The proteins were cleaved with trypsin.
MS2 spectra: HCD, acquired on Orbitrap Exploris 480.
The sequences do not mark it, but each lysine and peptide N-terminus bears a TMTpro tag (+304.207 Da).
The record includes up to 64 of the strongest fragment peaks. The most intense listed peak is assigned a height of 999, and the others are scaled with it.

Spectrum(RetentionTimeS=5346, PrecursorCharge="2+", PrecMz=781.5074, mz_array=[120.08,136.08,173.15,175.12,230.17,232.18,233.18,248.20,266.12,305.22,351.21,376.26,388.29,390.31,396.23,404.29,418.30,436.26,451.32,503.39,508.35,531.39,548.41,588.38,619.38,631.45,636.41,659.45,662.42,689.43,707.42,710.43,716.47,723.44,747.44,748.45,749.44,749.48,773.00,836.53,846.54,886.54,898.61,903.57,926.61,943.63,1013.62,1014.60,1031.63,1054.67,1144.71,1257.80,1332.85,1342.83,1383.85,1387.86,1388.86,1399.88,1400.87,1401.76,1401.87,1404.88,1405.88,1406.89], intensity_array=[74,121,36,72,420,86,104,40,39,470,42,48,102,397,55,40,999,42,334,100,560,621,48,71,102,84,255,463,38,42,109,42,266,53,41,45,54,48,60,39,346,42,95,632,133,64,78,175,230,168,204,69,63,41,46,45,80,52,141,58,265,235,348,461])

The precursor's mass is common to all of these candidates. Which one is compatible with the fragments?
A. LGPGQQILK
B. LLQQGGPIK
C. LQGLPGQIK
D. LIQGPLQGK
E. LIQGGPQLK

(D)

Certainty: 99%
Matched peaks: 305.22: intact tag, 390.31: a1, 396.23: int IQGP, 418.30: b1, 451.32: y1, 503.39: a2, 508.35: y2, 531.39: b2, 619.38: y3-NH3, 631.45: a3, 636.41: y3, 659.45: b3, 716.47: b4, 749.48: y4, 773.00: precursor-NH3^2, 846.54: y5, 886.54: y6-NH3, 898.61: a6, 903.57: y6, 926.61: b6, 1014.60: y7-NH3, 1031.63: y7, 1054.67: b7, 1144.71: y8